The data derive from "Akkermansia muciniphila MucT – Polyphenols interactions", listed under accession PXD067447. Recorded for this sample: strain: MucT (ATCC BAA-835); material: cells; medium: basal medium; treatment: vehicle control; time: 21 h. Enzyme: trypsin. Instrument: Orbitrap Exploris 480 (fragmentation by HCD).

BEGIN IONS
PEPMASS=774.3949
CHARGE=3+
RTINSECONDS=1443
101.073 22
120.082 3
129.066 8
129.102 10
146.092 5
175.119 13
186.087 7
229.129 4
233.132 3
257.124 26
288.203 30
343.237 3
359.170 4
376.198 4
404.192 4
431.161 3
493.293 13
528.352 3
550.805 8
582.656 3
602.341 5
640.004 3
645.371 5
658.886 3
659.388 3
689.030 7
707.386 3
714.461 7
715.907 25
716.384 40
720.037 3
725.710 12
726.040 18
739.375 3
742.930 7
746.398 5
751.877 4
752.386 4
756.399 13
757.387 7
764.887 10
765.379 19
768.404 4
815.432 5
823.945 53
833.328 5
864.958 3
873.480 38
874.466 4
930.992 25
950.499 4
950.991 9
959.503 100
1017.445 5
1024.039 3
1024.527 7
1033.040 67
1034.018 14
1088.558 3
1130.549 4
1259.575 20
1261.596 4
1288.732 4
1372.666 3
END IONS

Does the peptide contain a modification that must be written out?
No modification to report.

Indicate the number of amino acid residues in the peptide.
A total of 21 residues.

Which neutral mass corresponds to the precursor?
Evaluating 3 × (m/z − 1.00728) gives 2320.163 Da.

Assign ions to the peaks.
175.119 = y1 +R, 602.341 = y10 2+, 658.886 = y11 2+ +I, 715.907 = y12 2+ +N, 823.945 = y14 2+ +TD, 873.480 = y15 2+ +V, 930.992 = y16 2+ +D, 959.503 = y17 2+ +G, 1033.040 = y18 2+ +F, 689.030 = y18 3+, 129.066 = b2 +AG, 257.124 = b3 +Q, 404.192 = b4 +F, 815.432 = y14-NH3 2+, 864.958 = y15-NH3 2+, 950.499 = y17-H2O 2+, 950.991 = y17-NH3 2+, 1024.039 = y18-H2O 2+, 1024.527 = y18-NH3 2+, 1088.558 = y19-NH3 2+, 101.073 = a2, 229.129 = a3, 376.198 = a4, 186.087 = int. GQ, 120.082 = imm(F), 659.388 = y11 2+ M+1

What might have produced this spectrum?
AGQFGDVTDNINTKEIVRTSR (prob. 90%)
Another precursor seems to contribute: DTTEDRDAIIEIR/2 at m/z 773.89, with 288.203 = y2, 833.328 = b7, 1017.445 = b9, 1259.575 = b11, 1372.666 = b12